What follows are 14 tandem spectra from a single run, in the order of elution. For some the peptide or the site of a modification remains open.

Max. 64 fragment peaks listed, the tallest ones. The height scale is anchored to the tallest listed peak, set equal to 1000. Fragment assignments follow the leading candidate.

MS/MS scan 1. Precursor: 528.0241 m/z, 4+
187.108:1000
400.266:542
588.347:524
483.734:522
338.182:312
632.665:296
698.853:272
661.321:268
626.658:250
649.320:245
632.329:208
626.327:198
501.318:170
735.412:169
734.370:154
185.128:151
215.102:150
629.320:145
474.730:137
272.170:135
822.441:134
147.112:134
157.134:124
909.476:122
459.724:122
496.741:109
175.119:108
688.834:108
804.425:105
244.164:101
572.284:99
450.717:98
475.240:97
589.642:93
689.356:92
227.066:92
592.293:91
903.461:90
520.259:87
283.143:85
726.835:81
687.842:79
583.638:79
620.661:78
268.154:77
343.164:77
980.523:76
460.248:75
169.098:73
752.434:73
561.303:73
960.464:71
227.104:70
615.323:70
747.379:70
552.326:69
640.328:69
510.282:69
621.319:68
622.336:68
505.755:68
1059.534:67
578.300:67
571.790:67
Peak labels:
y1: 147.11
a2: 187.11
b2: 215.10
b3: 343.16
y3: 400.27
y4: 501.32
y5: 588.35
y15^3: 589.64
b10-NH3^2: 592.29
y16^3: 632.33
y16^3 M+1: 632.67
b12^2: 687.84
y6: 735.41
y7-H2O: 804.43
y7: 822.44
b7: 903.46
y8: 909.48
y9: 980.52
Candidate: DVQEFRKPEASSFSTPRK (0.99)
Taxon: Mus musculus

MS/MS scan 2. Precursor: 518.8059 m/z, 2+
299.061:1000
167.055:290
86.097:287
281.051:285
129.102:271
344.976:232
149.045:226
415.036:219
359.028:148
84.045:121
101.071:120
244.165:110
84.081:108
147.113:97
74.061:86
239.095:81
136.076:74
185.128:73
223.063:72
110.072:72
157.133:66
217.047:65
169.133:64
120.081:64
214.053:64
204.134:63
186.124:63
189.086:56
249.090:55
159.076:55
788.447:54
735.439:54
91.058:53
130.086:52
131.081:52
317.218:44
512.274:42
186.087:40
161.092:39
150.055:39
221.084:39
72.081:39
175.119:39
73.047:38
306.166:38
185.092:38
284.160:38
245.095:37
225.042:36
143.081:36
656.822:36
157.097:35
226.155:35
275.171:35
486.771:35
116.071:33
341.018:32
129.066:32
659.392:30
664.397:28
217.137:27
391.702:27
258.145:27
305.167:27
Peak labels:
immonium T: 74.06
immonium E-H2O: 84.05
immonium K-NH3: 84.08
immonium L/I: 86.10
immonium F: 120.08
y1-H2O: 129.10
y1-NH3: 130.09
y1: 147.11
a2: 161.09
b2: 189.09
b3-H2O: 284.16
y5: 664.40
y6: 735.44
Candidate: STIAIEKFK (0.90)

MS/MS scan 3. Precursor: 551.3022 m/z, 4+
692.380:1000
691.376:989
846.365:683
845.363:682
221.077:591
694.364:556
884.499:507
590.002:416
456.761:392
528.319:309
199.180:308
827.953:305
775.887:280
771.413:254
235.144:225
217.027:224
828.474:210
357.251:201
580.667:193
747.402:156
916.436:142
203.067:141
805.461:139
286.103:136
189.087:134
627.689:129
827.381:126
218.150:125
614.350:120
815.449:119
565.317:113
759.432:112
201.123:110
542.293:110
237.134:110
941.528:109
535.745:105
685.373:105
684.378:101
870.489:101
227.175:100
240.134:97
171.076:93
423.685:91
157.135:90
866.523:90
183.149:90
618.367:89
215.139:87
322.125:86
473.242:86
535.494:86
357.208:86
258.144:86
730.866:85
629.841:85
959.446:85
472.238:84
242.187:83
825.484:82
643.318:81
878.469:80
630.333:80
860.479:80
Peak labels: no ion series assigned
Candidate: none found

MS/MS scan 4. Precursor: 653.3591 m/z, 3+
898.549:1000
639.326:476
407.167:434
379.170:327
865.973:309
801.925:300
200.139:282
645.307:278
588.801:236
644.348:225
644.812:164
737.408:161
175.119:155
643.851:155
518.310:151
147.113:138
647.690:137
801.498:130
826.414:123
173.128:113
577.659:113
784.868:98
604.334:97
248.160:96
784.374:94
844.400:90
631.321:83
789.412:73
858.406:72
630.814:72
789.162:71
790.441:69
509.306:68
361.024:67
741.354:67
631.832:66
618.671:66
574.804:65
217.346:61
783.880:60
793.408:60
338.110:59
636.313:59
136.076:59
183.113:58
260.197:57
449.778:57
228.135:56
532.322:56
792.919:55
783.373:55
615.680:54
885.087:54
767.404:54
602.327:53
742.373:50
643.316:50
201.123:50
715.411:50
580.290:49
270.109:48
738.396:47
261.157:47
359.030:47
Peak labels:
y1: 147.11
a2: 200.14
b2: 228.14
y2: 248.16
prec-NH3^3: 647.69
y13^2: 737.41
y6: 741.35
b14^2: 790.44
y14-H2O^2: 792.92
y14-NH3^2: 793.41
y14^2: 801.93
y15^2: 865.97
Candidate: NLKEGGHRVLIFSQMTK (0.90)
Taxon: Mus musculus

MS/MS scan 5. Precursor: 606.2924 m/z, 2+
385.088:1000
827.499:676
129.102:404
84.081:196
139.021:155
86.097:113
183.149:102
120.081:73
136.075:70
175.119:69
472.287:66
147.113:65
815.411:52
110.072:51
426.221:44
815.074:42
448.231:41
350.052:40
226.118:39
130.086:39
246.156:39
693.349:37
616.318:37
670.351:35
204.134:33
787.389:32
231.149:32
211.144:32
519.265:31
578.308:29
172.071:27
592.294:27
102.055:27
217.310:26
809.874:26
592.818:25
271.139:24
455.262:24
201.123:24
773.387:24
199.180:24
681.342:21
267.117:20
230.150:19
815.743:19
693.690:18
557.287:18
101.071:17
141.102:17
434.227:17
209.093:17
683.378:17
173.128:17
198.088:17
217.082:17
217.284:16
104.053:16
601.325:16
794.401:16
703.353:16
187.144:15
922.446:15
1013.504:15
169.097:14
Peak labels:
immonium K-NH3: 84.08
immonium Q: 101.07
immonium M: 104.05
immonium F: 120.08
y1-H2O: 129.10
y1-NH3: 130.09
y1: 147.11
b2: 172.07
y2: 204.13
b3: 271.14
y7: 794.40
Candidate: NGVM[Oxidation]DTVQFGK (0.40)

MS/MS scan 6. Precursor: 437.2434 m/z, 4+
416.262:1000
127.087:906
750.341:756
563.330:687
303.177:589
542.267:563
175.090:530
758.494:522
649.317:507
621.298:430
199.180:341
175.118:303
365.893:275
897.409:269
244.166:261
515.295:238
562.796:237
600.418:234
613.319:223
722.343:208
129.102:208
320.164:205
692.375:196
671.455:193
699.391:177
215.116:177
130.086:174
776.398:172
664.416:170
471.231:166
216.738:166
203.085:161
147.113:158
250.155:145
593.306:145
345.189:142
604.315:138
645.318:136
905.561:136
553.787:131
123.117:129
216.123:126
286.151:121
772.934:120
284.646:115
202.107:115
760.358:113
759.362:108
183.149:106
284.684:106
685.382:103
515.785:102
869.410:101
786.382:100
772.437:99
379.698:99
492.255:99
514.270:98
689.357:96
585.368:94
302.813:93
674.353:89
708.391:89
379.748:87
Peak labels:
y1-H2O: 129.10
y1-NH3: 130.09
y1: 147.11
a2: 175.09
b2: 203.09
y7^2: 379.75
y15^3: 515.30
y5: 600.42
y6: 671.46
y7: 758.49
y15^2: 772.44
y15^2 M+1: 772.93
y8: 905.56
Candidate: AMAGARDAPFSALRIAK (0.90)
Taxon: Mus musculus
Apparently also in the isolation window: STRFEEFLQR, charge 3, m/z 438.23; its peaks: y1 175.12, y2 303.18, b3 345.19, y3 416.26, b4 492.26, y4 563.33, b5 621.30, y5 692.38, b6 750.34, b7 897.41

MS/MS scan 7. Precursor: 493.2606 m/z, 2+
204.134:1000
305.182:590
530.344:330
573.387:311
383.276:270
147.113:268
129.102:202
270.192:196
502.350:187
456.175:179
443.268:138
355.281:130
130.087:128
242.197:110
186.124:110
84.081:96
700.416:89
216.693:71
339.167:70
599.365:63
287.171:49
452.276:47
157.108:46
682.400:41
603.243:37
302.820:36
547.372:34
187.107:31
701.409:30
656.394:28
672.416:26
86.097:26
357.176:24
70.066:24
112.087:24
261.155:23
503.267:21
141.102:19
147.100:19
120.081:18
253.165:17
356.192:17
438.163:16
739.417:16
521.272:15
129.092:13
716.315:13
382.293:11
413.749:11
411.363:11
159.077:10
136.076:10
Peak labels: no ion series assigned
Candidate: none found

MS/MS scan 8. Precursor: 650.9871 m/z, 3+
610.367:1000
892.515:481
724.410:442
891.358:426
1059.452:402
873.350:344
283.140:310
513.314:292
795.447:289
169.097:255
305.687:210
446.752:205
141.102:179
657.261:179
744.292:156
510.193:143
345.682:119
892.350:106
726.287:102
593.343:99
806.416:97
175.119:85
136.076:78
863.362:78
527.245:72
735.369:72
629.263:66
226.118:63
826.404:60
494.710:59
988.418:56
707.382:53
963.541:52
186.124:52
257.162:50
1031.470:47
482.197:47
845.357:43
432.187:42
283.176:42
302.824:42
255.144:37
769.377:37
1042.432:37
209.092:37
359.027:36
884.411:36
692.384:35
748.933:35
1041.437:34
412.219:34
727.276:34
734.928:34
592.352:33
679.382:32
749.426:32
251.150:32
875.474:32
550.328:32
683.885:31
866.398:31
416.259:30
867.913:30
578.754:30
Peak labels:
internal-PA-CO: 141.10
internal-PA: 169.10
y1: 175.12
y4^2: 257.16
internal-PAN: 283.14
y5^2: 305.69
y3: 416.26
y8^2: 446.75
a4: 482.20
b8^2: 494.71
b4: 510.19
y4: 513.31
b10^2: 578.75
y5-NH3: 593.34
y5: 610.37
a5: 629.26
b5: 657.26
y6-NH3: 707.38
y6: 724.41
b6-H2O: 726.29
b6-NH3: 727.28
b6: 744.29
y7: 795.45
a7: 863.36
b7-H2O: 873.35
y8-NH3: 875.47
b7: 891.36
y9: 963.54
b8: 988.42
b9-H2O: 1041.44
b9-NH3: 1042.43
b9: 1059.45
Candidate: DQEHFSFPAPANPPLQR (0.99)
Taxon: Mus musculus

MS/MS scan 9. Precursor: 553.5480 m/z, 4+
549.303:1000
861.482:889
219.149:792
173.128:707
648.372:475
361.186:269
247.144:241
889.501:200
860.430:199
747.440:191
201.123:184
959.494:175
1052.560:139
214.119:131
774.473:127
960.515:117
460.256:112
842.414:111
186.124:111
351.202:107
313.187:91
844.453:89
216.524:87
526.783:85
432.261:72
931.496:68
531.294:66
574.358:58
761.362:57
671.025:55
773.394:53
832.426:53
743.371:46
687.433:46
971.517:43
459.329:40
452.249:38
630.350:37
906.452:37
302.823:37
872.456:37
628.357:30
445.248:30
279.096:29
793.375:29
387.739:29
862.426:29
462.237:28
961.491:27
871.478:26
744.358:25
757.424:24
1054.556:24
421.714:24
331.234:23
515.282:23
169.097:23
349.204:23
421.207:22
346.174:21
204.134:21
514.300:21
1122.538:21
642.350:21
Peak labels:
a2: 173.13
b2: 201.12
y3: 331.23
y7^2: 387.74
y8^2: 445.25
y4: 459.33
y9^2: 526.78
y5: 574.36
y18^3: 671.03
y6: 687.43
y7: 774.47
y8-H2O: 871.48
y8: 889.50
y9: 1052.56
Candidate: TVVTVREGMSVYDSLDKALK (0.90)
Taxon: Mus musculus
Apparently also in the isolation window: FVNVVPTFGK, charge 2, m/z 554.31; its peaks: y2 204.13, b2 247.14, y3 351.20, b3 361.19, y4 452.25, b4 460.26, y5 549.30, y6 648.37, y7 747.44, b7 757.42, y8 861.48

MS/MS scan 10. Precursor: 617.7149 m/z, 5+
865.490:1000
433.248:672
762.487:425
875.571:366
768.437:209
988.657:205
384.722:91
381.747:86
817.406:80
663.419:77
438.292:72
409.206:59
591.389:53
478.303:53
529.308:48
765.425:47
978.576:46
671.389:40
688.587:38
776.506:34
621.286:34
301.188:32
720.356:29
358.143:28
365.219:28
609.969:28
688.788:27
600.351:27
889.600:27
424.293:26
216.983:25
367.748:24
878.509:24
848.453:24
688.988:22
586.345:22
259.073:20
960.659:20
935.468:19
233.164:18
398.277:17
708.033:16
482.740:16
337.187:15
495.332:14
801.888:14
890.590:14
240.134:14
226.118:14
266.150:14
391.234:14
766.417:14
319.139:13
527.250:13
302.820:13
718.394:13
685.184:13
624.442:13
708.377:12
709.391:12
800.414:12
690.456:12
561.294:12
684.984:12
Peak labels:
y8^2: 409.21
y9^2: 482.74
b17^3: 609.97
y6: 621.29
y7: 720.36
b15^2: 801.89
y8: 817.41
Candidate: HASAAASKEDSWTLFKPPPVFPVDNSSAK (0.60)

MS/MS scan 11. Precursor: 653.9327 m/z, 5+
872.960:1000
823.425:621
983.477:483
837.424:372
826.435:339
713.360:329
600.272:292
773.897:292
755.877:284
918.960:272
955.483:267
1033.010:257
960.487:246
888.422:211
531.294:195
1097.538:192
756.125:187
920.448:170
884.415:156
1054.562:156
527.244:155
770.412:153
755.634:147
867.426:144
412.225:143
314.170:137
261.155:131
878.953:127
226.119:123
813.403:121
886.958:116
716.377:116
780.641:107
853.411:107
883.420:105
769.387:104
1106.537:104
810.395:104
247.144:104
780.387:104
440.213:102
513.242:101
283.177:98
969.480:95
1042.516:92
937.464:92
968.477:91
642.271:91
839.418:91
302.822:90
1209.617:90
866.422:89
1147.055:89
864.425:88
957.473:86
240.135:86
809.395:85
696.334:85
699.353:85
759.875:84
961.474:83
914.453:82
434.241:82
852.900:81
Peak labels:
b2: 247.14
y2: 261.16
internal-LYY: 440.21
y4: 513.24
y5: 600.27
y6-NH3: 696.33
y6: 713.36
b15-H2O^2: 813.40
y7: 826.44
b16^2: 878.95
y8-H2O: 937.46
y8: 955.48
b17^2: 960.49
b18-H2O^2: 1033.01
y9: 1054.56
b19-H2O^2: 1097.54
b19^2: 1106.54
y19^2: 1147.06
Candidate: FVEGEVVRGRWPGSSLYYEVEILSHDNK (0.90)
Taxon: Mus musculus

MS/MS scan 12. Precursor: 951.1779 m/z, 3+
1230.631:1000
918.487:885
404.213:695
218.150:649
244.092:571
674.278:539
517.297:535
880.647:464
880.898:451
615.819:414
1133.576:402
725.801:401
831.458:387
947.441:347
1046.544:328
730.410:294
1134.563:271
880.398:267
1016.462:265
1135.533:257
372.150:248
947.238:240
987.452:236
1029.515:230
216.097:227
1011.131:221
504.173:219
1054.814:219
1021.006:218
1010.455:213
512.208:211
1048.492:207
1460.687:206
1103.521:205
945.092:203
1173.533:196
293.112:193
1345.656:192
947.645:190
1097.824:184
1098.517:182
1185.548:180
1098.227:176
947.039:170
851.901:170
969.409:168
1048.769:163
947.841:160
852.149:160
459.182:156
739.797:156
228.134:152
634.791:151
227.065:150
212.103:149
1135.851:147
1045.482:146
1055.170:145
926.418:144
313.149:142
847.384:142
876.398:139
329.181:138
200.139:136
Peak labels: no ion series assigned
Candidate: no peptide assigned

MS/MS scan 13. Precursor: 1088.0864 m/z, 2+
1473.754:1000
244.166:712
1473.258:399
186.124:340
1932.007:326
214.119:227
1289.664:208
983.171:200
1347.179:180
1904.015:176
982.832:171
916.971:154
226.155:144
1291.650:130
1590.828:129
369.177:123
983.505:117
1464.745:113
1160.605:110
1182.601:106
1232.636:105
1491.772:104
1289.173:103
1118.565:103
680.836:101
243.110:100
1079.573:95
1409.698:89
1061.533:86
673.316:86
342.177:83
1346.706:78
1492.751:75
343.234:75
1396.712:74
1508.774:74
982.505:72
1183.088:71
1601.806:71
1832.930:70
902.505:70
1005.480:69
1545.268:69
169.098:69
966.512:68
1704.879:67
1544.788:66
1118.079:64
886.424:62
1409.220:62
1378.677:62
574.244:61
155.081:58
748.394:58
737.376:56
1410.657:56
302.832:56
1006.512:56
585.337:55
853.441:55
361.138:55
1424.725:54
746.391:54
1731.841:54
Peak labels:
b2-H2O: 169.10
internal-VN-CO: 186.12
internal-VN: 214.12
y2-H2O: 226.16
internal-NQ: 243.11
y2: 244.17
internal-VNQ: 342.18
y3: 343.23
y5: 585.34
b13-H2O^2: 680.84
b14-H2O^2: 737.38
b14^2: 746.39
b17^2: 916.97
b18^2: 966.51
b19-NH3^2: 1006.51
prec-NH3^2: 1079.57
b11: 1160.61
b12: 1291.65
b13: 1378.68
b14-H2O: 1473.75
b14: 1491.77
b15: 1590.83
b16: 1704.88
b17: 1832.93
a18: 1904.02
b18: 1932.01
Candidate: VSADNTVGRFLMSLVNQVPK (0.90)
Taxon: Mus musculus

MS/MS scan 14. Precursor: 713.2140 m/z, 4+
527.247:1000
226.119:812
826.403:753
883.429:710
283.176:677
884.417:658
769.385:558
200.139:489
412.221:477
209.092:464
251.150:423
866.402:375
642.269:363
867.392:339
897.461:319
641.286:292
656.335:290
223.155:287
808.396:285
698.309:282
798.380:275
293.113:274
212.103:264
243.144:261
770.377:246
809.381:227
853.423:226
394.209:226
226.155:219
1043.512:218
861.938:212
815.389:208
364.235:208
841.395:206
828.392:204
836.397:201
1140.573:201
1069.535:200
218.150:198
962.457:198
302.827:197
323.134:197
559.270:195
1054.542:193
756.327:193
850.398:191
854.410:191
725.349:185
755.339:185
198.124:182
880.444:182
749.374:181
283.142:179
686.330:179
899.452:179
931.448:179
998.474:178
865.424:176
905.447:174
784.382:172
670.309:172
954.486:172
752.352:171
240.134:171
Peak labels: no ion series assigned
Candidate: unknown

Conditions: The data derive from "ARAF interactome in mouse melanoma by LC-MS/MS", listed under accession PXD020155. Sample from Mus musculus. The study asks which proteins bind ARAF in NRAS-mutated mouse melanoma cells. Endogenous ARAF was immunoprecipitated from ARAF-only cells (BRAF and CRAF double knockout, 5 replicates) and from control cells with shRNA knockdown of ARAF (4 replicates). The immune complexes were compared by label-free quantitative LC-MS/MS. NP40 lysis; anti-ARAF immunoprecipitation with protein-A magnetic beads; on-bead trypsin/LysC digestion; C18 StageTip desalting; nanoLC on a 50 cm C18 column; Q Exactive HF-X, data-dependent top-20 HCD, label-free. Conditions of this sample: strain: NRAS-mutated mouse melanoma cells; material: cultured melanoma cells; medium: HAM F-12 with 10% fetal bovine serum; extract: anti-ARAF immunoprecipitation, on-bead tryptic digest. Proteins were cut into peptides with trypsin. MS2 spectra: HCD, acquired on Q Exactive HF-X.